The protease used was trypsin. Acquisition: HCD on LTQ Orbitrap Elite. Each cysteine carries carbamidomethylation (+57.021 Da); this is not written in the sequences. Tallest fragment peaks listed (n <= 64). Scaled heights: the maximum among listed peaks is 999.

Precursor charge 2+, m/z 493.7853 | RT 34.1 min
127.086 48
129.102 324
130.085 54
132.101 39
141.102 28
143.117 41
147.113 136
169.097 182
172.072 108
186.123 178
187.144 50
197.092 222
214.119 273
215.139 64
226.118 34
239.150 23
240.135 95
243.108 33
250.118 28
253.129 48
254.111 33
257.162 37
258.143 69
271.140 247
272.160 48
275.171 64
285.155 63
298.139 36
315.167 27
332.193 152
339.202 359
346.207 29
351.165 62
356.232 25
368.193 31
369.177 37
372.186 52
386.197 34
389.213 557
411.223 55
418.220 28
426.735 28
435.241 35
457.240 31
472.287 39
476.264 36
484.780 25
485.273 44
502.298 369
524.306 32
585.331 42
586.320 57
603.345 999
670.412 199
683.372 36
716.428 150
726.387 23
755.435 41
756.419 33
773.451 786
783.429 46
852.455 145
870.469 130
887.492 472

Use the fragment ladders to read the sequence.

Given a precursor m/z of 493.7853 and a charge of 2+, the neutral mass equals 985.556 Da.

y ions read from the C-terminal end; the starting point is water plus a proton (19.018):
y1 147.113: +128.095 = K
y2 275.171: +128.058 = Q
y3 332.193: +57.022 = G
y4 389.213: +57.020 = G
y5 502.298: +113.085 = L/I
y6 603.345: +101.047 = T
y7 716.428: +113.083 = L/I
y8 773.451: +57.023 = G
y9 887.492: +114.041 = N
Interval from the last y ion to the full peptide (MH+): 99.07 = V

In the b series, reading runs from the N-terminus and begins at a proton (1.007):
b2 214.119: +213.112 = a gap that may be G + R, or N + V (this step gives no order)
b3 271.140: +57.021 = G
b5 485.273: +214.133 = a gap that may be L/I + T (this step gives no order)

Sequence matched: VNGLTLGGQK (theoretical mass 985.556 Da). Note that the steps do not separate L from I.

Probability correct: 0.99
Assigned peaks:
ion	m/z
y1-18	129.102
y1-17	130.085
y1	147.113
int NG	172.072
a2	186.123
int LT-28	187.144
b2-17	197.092
b2	214.119
int LT	215.139
int GGQ	243.108
b3-18	253.129
b3-17	254.111
y2-18	257.162
y2-17	258.143
b3	271.140
int GLT	272.160
y2	275.171
int NGL	285.155
y3-17	315.167
y3	332.193
y4-17	372.186
y4	389.213
y9-18^2+	435.241
precursor-18^2+	484.780
b5	485.273
y5	502.298
y6-18	585.331
y6-17	586.320
y6	603.345
y7	716.428
y8-18	755.435
y8-17	756.419
y8	773.451
y9-17	870.469
y9	887.492